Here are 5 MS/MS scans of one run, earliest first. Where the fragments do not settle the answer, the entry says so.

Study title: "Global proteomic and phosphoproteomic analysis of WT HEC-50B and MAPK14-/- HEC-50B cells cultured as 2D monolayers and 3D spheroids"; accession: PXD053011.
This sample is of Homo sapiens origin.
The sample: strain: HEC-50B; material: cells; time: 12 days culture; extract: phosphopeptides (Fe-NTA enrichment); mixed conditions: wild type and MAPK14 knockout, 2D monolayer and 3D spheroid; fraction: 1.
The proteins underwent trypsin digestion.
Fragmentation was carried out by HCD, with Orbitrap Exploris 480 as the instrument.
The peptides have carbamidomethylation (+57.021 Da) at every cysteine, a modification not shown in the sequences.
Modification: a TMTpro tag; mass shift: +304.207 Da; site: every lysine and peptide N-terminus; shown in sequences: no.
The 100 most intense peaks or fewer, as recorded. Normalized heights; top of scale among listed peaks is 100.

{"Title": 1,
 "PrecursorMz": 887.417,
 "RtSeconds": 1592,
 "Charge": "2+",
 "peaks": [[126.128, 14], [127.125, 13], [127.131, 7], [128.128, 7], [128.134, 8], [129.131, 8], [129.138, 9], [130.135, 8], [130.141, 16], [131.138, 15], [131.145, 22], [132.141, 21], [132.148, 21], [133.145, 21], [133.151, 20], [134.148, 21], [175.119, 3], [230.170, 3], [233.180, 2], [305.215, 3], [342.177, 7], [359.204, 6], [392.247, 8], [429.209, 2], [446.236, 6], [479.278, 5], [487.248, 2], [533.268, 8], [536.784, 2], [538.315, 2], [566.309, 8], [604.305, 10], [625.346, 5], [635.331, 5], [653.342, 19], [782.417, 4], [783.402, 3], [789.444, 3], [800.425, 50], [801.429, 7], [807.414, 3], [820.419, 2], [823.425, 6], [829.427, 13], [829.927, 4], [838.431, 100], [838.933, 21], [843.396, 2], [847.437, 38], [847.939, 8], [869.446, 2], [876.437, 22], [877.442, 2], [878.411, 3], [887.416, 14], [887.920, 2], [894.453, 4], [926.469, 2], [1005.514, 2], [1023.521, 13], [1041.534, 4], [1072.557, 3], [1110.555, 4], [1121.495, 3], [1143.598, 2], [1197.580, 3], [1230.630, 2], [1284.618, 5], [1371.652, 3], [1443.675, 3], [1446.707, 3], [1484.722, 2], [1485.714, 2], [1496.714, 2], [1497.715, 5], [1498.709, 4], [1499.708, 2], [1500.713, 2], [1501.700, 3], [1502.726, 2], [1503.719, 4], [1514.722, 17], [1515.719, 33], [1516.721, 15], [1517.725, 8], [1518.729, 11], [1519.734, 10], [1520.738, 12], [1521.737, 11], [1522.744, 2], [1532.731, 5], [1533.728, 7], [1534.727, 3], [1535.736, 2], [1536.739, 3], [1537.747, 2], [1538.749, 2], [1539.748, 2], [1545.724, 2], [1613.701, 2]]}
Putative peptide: SSSSPGS[+79.9663]PVASSPSR
Confidence: very strong, 99%
Bonds covered: 11 of 14 | Observed mass: 1772.819 Da
Annotated peaks: 838.431: p-H3PO4^2+, 800.425: y8, 876.437: b7-H3PO4, 131.145: reporter, 132.148: reporter, 838.933: p-H3PO4^2+ 13C, 132.141: reporter, 133.145: reporter, 134.148: reporter, 133.151: reporter, 653.342: b4, 130.141: reporter, 131.138: reporter, 126.128: reporter, 887.416: p^2+, 1023.521: y11-H3PO4, 127.125: reporter, 604.305: y6, 129.138: reporter, 130.135: reporter, 392.247: b1, 128.134: reporter, 129.131: reporter, 533.268: y5, 566.309: b3, 128.128: reporter, 127.131: reporter, 342.177: y3-NH3, 801.429: y8 13C, 446.236: y4, 359.204: y3, 635.331: b4-H2O, 625.346: a4, 479.278: b2, 1284.618: y14-H3PO4, 1110.555: y12-H3PO4, 782.417: y8-H2O, 175.119: y1, 878.411: p-H2O^2+, 305.215: cleaved tag, 807.414: b6, 1197.580: y13-H3PO4, 1072.557: b9-H3PO4, 783.402: y8-NH3, 1121.495: y11, 869.446: y9-H3PO4, 877.442: b7-H3PO4 13C, 1143.598: b10-H3PO4, 429.209: y4-NH3, 926.469: y10-H3PO4, 538.315: a3, 1230.630: b11-H3PO4, 887.920: p^2+ 13C

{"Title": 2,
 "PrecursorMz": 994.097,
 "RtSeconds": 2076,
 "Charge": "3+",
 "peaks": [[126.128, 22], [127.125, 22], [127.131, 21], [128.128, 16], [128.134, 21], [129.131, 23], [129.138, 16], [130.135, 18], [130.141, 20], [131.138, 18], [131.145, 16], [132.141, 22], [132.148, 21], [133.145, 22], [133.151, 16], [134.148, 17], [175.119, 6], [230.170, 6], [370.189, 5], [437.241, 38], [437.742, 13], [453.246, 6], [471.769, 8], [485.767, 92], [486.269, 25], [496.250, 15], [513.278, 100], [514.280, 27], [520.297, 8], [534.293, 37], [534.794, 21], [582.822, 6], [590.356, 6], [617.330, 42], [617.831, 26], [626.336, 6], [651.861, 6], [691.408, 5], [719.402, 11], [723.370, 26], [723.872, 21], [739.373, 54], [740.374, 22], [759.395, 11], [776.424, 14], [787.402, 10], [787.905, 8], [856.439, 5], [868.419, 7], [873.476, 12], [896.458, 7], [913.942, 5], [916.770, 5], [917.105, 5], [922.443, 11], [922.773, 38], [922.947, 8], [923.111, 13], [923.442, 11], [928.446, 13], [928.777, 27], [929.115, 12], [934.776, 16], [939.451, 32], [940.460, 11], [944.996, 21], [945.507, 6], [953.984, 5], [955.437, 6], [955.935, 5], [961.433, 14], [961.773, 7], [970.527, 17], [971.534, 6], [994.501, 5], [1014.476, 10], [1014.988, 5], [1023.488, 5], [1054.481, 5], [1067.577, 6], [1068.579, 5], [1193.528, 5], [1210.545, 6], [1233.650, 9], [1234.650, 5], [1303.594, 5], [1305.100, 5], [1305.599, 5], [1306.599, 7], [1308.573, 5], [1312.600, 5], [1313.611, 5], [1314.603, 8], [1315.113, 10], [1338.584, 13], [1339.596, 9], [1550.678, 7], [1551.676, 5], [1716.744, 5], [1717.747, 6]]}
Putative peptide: REEGPPPPS[+79.9663]PDGASS[+79.9663]DAEPEPPSGR at M+1
Confidence: moderate, 80%
Also possible: REEGPPPPS[+79.9663]PDGAS[+79.9663]SDAEPEPPSGR at M+1 (very weak, 15%)
Observed mass: 2979.269 Da (M+1 peak)
Annotated peaks, taking the likeliest candidate: 513.278: y5, 485.767: b6^2+, 739.373: y7, 617.330: b9-H3PO4^2+, 437.241: b5^2+, 534.293: b7^2+, 939.451: y9, 514.280: y5 13C, 617.831: b9-H3PO4^2+ 13C, 723.370: b11-H3PO4^2+, 486.269: b6^2+ 13C, 129.131: reporter, 132.141: reporter, 127.125: reporter, 126.128: reporter, 133.145: reporter, 740.374: y7 13C, 723.872: b11-H3PO4^2+ 13C, 132.148: reporter, 128.134: reporter, 127.131: reporter, 534.794: b7^2+ 13C, 130.141: reporter, 131.138: reporter, 130.135: reporter, 134.148: reporter, 970.527: b6, 133.151: reporter, 129.138: reporter, 128.128: reporter, 131.145: reporter, 496.250: y5-NH3, 776.424: b4, 437.742: b5^2+ 13C, 1338.584: y14-H3PO4, 873.476: b5, 940.460: y9 13C, 719.402: b3, 759.395: b4-NH3, 787.402: b13-H3PO4^2+, 1339.596: y14-H3PO4 13C, 1233.650: b9-H3PO4, 787.905: b13-H3PO4^2+ 13C, 1314.603: b9-NH3, 868.419: y8, 1550.678: y16-H3PO4, 175.119: y1, 582.822: b8^2+, 971.534: b6 13C, 590.356: b2, 1210.545: y12-H3PO4, 1067.577: b7, 1054.481: y10, 1551.676: y16-H3PO4 13C, 1234.650: b9-H3PO4 13C, 1068.579: b7 13C, 856.439: b5-NH3, 691.408: a3, 370.189: y7^2+

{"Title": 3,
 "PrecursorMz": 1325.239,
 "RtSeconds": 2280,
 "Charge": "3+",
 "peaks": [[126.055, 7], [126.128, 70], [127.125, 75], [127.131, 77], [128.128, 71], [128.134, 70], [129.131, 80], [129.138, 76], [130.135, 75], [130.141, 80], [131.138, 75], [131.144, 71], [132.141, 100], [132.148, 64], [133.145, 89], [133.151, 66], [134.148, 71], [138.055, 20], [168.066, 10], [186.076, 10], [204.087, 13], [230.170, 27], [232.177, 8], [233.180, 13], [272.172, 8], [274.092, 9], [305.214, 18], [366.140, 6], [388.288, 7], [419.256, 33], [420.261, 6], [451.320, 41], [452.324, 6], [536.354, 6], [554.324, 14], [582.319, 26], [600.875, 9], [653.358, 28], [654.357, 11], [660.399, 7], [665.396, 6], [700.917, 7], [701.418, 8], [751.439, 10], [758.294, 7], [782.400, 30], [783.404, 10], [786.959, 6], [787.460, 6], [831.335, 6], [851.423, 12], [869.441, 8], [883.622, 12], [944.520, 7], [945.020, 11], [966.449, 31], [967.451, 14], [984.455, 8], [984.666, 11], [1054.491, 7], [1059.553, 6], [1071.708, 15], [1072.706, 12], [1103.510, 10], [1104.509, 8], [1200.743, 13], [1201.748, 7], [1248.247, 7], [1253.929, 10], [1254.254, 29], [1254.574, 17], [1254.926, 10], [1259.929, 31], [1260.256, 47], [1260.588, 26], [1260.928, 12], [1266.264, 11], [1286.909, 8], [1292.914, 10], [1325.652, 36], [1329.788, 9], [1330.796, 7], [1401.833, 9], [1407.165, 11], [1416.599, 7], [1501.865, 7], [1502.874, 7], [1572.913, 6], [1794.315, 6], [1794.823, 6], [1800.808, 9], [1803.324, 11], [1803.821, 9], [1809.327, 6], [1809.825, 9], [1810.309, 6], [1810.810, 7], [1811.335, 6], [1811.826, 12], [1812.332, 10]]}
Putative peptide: NYAES[+79.9663]DHS[+79.9663]EDEDNDNNSATAEESTKK at M+1
Confidence: weak, 60%
Also possible: NYAES[+79.9663]DHS[+79.9663]EDEDN[+0.9840]DNNSATAEESTKK (very weak, 20%); NYAES[+79.9663]DHS[+79.9663]EDEDNDN[+0.9840]NSATAEESTKK (very weak, 10%)
Observed mass: 3972.695 Da (M+1 peak)
Annotated peaks, taking the likeliest candidate: 132.141: reporter, 133.145: reporter, 129.131: reporter, 130.141: reporter, 127.131: reporter, 129.138: reporter, 127.125: reporter, 131.138: reporter, 130.135: reporter, 131.144: reporter, 128.128: reporter, 134.148: reporter, 126.128: reporter, 128.134: reporter, 133.151: reporter, 132.148: reporter, 451.320: y1, 419.256: b1, 966.449: b6-H3PO4, 782.400: b4, 653.358: b3, 582.319: b2, 305.214: cleaved tag, 1071.708: y4, 967.451: b6-H3PO4 13C, 554.324: a2, 1200.743: y5, 883.622: y2, 1072.706: y4 13C, 851.423: b5-H3PO4, 654.357: b3 13C, 984.666: y3, 945.020: y12^2+ 13C, 1103.510: b7-H3PO4, 783.404: b4 13C, 751.439: y8^2+, 600.875: y5^2+, 1329.788: y6, 1104.509: b7-H3PO4 13C, 701.418: y7^2+ 13C, 944.520: y12^2+, 1330.796: y6 13C, 700.917: y7^2+, 1501.865: y8, 1502.874: y8 13C, 1201.748: y5 13C, 665.396: y6^2+, 452.324: y1 13C, 1572.913: y9, 536.354: y4^2+, 786.959: y9^2+, 787.460: y9^2+ 13C, 420.261: b1 13C

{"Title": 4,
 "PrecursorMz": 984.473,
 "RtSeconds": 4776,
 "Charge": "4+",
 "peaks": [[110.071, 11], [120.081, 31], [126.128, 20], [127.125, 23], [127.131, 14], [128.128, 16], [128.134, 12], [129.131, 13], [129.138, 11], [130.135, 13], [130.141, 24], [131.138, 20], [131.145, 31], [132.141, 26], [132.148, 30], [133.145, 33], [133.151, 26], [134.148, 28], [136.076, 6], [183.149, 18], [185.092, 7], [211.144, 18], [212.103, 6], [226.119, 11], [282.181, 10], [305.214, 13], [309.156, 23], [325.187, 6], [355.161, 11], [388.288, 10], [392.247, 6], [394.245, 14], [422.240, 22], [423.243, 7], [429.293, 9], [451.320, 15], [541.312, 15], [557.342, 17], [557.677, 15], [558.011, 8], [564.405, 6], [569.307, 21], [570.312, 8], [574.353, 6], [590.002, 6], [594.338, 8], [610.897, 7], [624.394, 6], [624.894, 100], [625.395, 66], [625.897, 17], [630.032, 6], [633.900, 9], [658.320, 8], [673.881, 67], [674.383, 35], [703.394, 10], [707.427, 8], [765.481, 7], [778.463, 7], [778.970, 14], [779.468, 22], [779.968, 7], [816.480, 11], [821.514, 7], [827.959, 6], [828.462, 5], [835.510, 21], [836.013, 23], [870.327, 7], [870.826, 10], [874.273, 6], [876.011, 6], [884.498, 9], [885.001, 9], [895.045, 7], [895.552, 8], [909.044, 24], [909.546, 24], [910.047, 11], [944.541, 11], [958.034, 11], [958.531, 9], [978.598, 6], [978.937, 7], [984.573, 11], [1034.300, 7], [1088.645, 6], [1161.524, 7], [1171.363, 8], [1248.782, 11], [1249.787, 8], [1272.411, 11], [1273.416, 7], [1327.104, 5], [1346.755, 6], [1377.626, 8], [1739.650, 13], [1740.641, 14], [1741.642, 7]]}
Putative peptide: SIS[+79.9663]EIKPPNLFPLAPQEITHCHDEDDDE
Confidence: very strong, 99%
Bonds covered: 10 of 27 | Observed mass: 3933.863 Da
Annotated peaks: 624.894: b6-H3PO4^2+, 673.881: b6^2+, 625.395: b6-H3PO4^2+ 13C, 674.383: b6^2+ 13C, 133.145: reporter, 131.145: reporter, 120.081: F immonium, 132.148: reporter, 134.148: reporter, 133.151: reporter, 132.141: reporter, 130.141: reporter, 909.044: b11-H3PO4^2+, 909.546: b11-H3PO4^2+ 13C, 127.125: reporter, 836.013: b10-H3PO4^2+ 13C, 309.156: internal PPN, 779.468: b9-H3PO4^2+ 13C, 422.240: internal PPNL, 569.307: internal PPNLF, 835.510: b10-H3PO4^2+, 131.138: reporter, 126.128: reporter, 211.144: internal PL, 183.149: internal PL-CO, 625.897: b6-H3PO4^2+ 13C2, 128.128: reporter, 778.970: b9-H3PO4^2+, 127.131: reporter, 1740.641: y14 13C, 130.135: reporter, 129.131: reporter, 305.214: cleaved tag, 1739.650: y14, 128.134: reporter, 355.161: internal PQE, 910.047: b11-H3PO4^2+ 13C2, 816.480: b5-H3PO4, 1248.782: b6-H3PO4, 129.138: reporter, 1272.411: y10, 110.071: H immonium, 958.034: b11^2+, 226.119: internal PQ, 870.826: y14^2+ 13C, 282.181: internal PLA, 703.394: b4-H3PO4, 958.531: b11^2+ 13C, 885.001: b10^2+ 13C, 884.498: b10^2+, 570.312: internal PPNLF 13C, 1249.787: b6-H3PO4 13C, 1171.363: y9, 1741.642: y14 13C2, 870.327: y14^2+, 779.968: b9-H3PO4^2+ 13C2, 1273.416: y10 13C, 423.243: internal PPNL 13C, 1034.300: y8, 392.247: b1, 212.103: internal PN, 325.187: internal PNL, 827.959: b9^2+, 574.353: b3-H3PO4, 1346.755: b6, 874.273: y7, 828.462: b9^2+ 13C

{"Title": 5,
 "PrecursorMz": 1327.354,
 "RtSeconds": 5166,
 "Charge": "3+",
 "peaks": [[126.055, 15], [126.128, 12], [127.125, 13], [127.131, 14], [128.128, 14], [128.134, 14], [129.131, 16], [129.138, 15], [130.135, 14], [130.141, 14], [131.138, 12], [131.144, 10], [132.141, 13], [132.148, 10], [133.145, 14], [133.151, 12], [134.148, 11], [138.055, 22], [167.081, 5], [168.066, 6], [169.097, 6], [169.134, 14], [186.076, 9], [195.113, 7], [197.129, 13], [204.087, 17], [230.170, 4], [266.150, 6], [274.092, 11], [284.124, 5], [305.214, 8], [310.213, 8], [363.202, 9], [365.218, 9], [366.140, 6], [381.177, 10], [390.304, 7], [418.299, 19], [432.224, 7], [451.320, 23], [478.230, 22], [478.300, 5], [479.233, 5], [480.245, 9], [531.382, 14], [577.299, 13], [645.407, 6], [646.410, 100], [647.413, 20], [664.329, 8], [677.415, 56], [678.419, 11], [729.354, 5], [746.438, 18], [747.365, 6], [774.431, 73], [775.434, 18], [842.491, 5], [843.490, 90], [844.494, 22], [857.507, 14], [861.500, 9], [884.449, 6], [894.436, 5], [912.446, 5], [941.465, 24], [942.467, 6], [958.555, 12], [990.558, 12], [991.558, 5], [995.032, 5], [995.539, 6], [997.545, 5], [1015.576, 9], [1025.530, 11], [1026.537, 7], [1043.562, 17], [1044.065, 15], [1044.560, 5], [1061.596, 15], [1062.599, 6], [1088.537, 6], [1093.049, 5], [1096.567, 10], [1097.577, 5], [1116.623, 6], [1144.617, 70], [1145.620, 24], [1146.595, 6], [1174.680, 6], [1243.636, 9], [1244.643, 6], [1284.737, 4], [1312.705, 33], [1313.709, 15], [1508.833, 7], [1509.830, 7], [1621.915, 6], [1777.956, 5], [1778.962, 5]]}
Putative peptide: ILDPNTGEPAPVLSSPPPADVSTFLAFPS[+79.9663]PEK at M+1
Confidence: very strong, 99%
Bonds covered: 14 of 31 | Observed mass: 3979.040 Da (M+1 peak)
Annotated peaks: 646.410: b3, 843.490: y5-H3PO4, 1144.617: b8, 677.415: y3, 1312.705: b10, 941.465: y5, 1145.620: b8 13C, 451.320: y1, 478.230: internal PPPAD, 844.494: y5-H3PO4 13C, 647.413: b3 13C, 418.299: b1, 746.438: y4-H3PO4, 1043.562: y17-H3PO4^2+, 129.131: reporter, 1044.065: y17-H3PO4^2+ 13C, 1061.596: y7-H3PO4, 1313.709: b10 13C, 129.138: reporter, 130.135: reporter, 857.507: b5, 127.131: reporter, 169.134: internal PV-CO, 128.134: reporter, 130.141: reporter, 133.145: reporter, 128.128: reporter, 531.382: b2, 132.141: reporter, 577.299: internal PPPADV, 127.125: reporter, 197.129: internal PV, 133.151: reporter, 131.138: reporter, 990.558: y6-H3PO4, 958.555: b6, 126.128: reporter, 678.419: y3 13C, 134.148: reporter, 132.148: reporter, 381.177: internal PPAD, 131.144: reporter, 365.218: internal PAPV, 480.245: internal PPADV, 1015.576: b7, 363.202: internal PPPA, 310.213: internal PVL, 305.214: cleaved tag, 1508.833: b12, 1509.830: b12 13C, 390.304: a1, 195.113: internal PP, 266.150: internal PAP, 1088.537: y6, 942.467: y5 13C, 1116.623: a8, 1174.680: y8-H3PO4, 169.097: internal PA, 995.539: y16-H3PO4^2+ 13C, 1062.599: y7-H3PO4 13C, 1621.915: b13, 1044.560: y17-H3PO4^2+ 13C2, 284.124: internal GEP, 1778.962: b15-H2O 13C, 478.300: internal PAPVL, 995.032: y16-H3PO4^2+, 1777.956: b15-H2O, 991.558: y6-H3PO4 13C, 479.233: internal PPPAD 13C